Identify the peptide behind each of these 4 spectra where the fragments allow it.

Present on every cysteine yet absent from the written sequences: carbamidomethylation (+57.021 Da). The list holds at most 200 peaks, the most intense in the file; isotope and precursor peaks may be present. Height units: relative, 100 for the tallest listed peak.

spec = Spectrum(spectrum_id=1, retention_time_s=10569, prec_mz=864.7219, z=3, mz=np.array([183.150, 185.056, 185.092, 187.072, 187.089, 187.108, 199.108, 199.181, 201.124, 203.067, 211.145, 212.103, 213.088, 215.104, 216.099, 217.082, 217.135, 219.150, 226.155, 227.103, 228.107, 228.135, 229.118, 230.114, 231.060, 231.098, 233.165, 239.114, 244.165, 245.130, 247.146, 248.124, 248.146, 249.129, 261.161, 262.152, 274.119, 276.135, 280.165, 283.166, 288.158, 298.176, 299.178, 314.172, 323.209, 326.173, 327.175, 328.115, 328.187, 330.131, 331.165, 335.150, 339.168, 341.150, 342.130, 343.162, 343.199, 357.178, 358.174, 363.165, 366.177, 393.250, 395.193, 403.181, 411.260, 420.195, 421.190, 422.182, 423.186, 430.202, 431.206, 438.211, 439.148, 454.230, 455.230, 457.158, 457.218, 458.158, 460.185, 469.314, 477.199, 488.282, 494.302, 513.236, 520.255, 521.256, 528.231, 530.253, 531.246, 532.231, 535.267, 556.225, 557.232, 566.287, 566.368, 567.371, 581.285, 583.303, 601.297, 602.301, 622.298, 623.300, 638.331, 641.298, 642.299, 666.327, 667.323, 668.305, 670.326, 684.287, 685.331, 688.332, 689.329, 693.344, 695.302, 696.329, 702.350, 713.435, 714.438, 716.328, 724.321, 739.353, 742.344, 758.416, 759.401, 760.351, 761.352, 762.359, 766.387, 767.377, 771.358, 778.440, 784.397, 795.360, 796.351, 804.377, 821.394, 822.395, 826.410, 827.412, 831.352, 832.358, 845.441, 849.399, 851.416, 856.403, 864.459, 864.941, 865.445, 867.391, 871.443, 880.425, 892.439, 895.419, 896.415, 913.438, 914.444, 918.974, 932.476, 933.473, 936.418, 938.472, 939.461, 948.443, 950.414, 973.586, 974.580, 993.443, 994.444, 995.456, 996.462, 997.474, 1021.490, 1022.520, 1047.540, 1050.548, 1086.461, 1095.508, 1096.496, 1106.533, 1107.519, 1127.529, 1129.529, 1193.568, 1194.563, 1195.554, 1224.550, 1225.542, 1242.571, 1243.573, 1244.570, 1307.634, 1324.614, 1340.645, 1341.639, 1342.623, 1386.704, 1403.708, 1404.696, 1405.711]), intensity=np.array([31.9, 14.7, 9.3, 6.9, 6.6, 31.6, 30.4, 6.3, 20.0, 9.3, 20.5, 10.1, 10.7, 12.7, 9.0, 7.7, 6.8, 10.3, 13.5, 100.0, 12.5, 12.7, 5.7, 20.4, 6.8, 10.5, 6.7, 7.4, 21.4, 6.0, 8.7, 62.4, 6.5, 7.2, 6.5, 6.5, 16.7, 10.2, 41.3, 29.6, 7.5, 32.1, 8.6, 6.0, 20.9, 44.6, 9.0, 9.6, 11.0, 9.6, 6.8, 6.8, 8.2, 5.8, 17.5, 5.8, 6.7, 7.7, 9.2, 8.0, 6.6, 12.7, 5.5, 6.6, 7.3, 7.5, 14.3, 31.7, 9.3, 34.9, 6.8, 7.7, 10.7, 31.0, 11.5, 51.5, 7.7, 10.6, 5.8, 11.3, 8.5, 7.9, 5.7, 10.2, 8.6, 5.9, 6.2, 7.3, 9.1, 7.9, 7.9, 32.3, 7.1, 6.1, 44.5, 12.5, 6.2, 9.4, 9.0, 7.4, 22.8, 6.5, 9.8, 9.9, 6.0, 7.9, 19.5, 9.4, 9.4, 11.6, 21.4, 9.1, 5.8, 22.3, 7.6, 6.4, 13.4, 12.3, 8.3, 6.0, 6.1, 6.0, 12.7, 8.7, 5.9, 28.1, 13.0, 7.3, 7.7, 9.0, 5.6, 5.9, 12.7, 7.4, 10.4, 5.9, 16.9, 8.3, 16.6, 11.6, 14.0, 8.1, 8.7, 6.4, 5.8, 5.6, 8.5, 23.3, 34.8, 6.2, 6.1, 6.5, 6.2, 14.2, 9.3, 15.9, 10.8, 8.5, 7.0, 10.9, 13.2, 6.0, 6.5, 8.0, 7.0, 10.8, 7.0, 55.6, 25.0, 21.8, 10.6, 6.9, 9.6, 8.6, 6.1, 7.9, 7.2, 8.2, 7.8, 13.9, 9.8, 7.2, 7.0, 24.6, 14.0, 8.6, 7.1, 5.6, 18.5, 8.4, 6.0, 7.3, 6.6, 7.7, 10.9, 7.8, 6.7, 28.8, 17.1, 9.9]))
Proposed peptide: DDPEVQFSWFVDDVEVHTAQTQ, probability 0.99
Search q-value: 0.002 | Measured neutral mass: 2591.144 Da
Peak labels: 203.067 a2, 230.114 y2-H2O, 231.060 b2, 231.098 y2-NH3, 248.124 y2, 249.129 y2 13C, 326.173 internal PEV, 327.175 internal PEV 13C, 328.115 b3, 328.187 internal VEV, 330.131 internal VDD, 339.168 internal EVQ-H2O, 342.130 internal DPE, 357.178 internal EVQ, 358.174 y3-H2O, 363.165 internal QFS, 366.177 internal EVH, 421.190 internal FSW, 438.211 internal HTAQ, 439.148 b4-H2O, 454.230 internal PEVQ, 455.230 internal PEVQ 13C, 457.158 b4, 457.218 y8(2+), 458.158 b4 13C, 477.199 internal FVDD, 520.255 internal SWFV, 521.256 internal SWFV 13C, 528.231 a5, 530.253 y5-H2O, 531.246 y5-NH3, 556.225 b5, 557.232 b5 13C, 601.297 internal PEVQF, 667.323 y6-H2O, 668.305 y6-NH3, 684.287 b6, 685.331 y6, 688.332 internal PEVQFS, 766.387 y7-H2O, 767.377 y7-NH3, 784.397 y7, 831.352 b7, 832.358 b7 13C, 895.419 y8-H2O, 896.415 y8-H2O 13C, 913.438 y8, 914.444 y8 13C, 1086.461 b9-H2O, 1127.529 y10, 1224.550 y11-H2O, 1242.571 y11, 1243.573 y11 13C, 1244.570 y11 13C2, 1324.614 y12-NH3, 1341.639 y12

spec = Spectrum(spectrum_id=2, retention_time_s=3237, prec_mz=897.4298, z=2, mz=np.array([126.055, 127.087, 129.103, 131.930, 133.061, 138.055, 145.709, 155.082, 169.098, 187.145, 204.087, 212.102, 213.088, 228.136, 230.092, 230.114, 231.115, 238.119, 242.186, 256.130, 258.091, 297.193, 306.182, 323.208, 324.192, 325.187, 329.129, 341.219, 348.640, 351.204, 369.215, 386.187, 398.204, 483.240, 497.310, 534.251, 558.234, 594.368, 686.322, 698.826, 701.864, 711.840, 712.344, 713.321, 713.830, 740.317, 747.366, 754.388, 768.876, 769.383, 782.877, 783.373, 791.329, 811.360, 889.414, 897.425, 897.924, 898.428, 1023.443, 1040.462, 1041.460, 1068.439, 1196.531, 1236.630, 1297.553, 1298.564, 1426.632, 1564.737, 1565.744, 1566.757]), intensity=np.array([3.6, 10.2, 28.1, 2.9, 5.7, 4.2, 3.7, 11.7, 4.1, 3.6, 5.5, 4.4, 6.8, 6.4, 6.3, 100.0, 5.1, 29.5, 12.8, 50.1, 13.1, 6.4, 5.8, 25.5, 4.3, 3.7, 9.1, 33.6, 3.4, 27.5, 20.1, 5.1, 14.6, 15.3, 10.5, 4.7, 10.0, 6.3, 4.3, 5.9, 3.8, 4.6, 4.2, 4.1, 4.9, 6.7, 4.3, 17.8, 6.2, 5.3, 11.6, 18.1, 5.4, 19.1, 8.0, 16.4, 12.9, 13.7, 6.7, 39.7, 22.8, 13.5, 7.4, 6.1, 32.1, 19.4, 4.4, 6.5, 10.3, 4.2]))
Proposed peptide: GPTIKPCPPCKCPAPN, probability 0.99
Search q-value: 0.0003 | Measured neutral mass: 1792.845 Da
Peak labels: 127.087 a2, 133.061 y1, 155.082 b2, 169.098 internal PA, 212.102 y2-H2O, 213.088 y2-NH3, 228.136 a3, 230.114 y2, 231.115 y2 13C, 238.119 b3-H2O, 242.186 internal IK, 256.130 b3, 258.091 internal PC, 329.129 internal CPA, 341.219 a4, 351.204 b4-H2O, 369.215 b4, 386.187 internal KPC, 398.204 y4, 483.240 internal KPCP, 497.310 b5, 558.234 y5, 594.368 b6, 686.322 y6, 698.826 b12(2+), 713.321 y12(2+), 740.317 internal PCPPCK, 747.366 b13(2+), 754.388 b7, 782.877 b14(2+), 783.373 b14(2+) 13C, 897.425 precursor(2+), 897.924 precursor(2+) 13C, 898.428 precursor(2+) 13C2, 1023.443 y9-NH3, 1040.462 y9, 1041.460 y9 13C, 1236.630 b11, 1297.553 y11, 1298.564 y11 13C, 1564.737 b14, 1565.744 b14 13C, 1566.757 b14 13C2

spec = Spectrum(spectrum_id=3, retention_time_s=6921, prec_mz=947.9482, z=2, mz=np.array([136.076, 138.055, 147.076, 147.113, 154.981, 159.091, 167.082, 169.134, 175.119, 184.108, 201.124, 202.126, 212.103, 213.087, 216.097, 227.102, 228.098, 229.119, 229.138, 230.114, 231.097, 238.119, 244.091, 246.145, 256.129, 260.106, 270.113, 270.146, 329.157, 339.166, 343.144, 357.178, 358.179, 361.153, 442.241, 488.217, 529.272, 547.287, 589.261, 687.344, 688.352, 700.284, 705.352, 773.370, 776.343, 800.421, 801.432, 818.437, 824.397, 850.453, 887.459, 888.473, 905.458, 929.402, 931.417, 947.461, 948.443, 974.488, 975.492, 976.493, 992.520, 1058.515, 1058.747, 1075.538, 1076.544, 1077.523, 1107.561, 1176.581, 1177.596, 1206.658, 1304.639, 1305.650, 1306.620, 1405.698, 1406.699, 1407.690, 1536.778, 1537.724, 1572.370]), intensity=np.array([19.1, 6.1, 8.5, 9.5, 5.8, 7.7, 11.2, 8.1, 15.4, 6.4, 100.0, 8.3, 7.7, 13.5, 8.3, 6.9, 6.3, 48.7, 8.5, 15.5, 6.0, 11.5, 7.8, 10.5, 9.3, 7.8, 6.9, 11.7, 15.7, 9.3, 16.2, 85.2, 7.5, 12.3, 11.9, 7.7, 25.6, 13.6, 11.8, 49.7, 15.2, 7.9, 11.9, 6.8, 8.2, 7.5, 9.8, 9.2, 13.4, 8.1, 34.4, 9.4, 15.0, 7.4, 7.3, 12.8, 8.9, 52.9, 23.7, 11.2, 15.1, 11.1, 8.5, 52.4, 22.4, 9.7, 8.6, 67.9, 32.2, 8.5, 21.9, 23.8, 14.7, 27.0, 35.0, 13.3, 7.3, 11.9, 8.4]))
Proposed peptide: unidentified
Measured neutral mass: 1893.882 Da

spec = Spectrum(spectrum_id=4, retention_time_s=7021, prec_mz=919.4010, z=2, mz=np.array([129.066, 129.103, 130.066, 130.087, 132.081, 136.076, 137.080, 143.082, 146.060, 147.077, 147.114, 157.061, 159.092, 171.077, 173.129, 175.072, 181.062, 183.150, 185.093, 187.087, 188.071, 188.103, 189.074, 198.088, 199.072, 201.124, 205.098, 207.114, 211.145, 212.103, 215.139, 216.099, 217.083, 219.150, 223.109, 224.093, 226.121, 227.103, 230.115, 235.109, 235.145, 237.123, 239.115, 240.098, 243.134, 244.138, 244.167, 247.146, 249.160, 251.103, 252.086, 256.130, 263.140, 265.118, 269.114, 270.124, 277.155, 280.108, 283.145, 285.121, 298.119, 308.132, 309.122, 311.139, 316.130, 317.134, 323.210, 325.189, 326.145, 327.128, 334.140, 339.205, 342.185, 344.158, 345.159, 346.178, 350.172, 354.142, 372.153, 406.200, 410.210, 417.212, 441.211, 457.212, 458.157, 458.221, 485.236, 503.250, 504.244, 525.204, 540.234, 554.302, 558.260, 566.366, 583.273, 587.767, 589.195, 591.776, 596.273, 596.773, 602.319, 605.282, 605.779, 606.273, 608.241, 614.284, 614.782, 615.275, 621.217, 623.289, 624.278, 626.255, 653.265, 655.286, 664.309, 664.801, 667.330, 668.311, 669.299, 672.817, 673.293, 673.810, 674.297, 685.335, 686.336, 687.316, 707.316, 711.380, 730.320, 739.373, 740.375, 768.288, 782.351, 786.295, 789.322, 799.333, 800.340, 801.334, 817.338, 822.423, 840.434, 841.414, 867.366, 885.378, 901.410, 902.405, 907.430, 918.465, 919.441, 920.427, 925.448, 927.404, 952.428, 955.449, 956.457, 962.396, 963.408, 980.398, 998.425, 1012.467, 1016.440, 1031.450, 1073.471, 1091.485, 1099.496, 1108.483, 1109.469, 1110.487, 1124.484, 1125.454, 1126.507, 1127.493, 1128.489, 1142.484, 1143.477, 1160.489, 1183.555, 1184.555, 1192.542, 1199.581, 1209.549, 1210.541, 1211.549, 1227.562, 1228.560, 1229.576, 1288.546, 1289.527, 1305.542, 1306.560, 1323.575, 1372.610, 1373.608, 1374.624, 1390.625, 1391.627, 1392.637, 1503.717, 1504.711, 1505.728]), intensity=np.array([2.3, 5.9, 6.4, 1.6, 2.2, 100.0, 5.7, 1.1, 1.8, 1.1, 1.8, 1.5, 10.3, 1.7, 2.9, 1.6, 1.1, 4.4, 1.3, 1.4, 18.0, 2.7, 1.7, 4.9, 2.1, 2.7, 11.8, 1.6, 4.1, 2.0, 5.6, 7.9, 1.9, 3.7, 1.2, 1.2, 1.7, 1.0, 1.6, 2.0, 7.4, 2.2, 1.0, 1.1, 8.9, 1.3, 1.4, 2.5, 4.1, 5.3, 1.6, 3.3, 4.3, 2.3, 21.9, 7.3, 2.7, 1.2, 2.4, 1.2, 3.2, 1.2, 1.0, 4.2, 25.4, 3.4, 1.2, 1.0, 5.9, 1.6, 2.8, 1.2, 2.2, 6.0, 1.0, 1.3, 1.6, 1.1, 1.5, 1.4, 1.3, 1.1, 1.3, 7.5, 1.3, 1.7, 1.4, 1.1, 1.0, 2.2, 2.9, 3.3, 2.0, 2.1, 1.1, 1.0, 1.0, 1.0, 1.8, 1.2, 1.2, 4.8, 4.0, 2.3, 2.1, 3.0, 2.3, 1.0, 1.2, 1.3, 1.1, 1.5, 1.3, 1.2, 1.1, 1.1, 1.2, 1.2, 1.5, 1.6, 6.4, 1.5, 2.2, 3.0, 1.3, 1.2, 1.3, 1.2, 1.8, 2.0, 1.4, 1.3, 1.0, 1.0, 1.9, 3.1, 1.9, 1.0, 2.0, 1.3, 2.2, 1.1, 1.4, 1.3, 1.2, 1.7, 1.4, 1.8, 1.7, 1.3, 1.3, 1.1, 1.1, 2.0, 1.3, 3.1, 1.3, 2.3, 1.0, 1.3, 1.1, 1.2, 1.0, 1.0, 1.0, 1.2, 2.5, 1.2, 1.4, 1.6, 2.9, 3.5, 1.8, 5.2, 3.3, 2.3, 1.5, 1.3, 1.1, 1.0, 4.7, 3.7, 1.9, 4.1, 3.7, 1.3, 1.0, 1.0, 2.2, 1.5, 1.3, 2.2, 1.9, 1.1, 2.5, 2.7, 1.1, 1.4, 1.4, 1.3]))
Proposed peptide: NTQPIMDTDGSYFVYS, probability 0.90
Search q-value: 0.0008 | Measured neutral mass: 1836.787 Da
Peak labels: 136.076 imm. Y, 137.080 imm. Y 13C, 188.103 a2, 198.088 b2-H2O, 199.072 b2-NH3, 216.099 b2, 251.103 y2-H2O, 269.114 y2, 326.145 b3-H2O, 327.128 b3-NH3, 339.205 internal QPI, 342.185 internal PIM, 344.158 b3, 345.159 b3 13C, 350.172 y3-H2O, 410.210 internal YFV, 441.211 b4, 457.212 internal PIMD, 558.260 internal PIMDT, 667.330 b6-H2O, 668.311 b6-NH3, 685.335 b6, 686.336 b6 13C, 782.351 b7-H2O, 901.410 b8, 998.425 b9-H2O, 1016.440 b9, 1142.484 b11-H2O, 1160.489 b11, 1305.542 b12-H2O

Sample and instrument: The digest was prepared with trypsin. Run on Q Exactive HF, fragmented with HCD.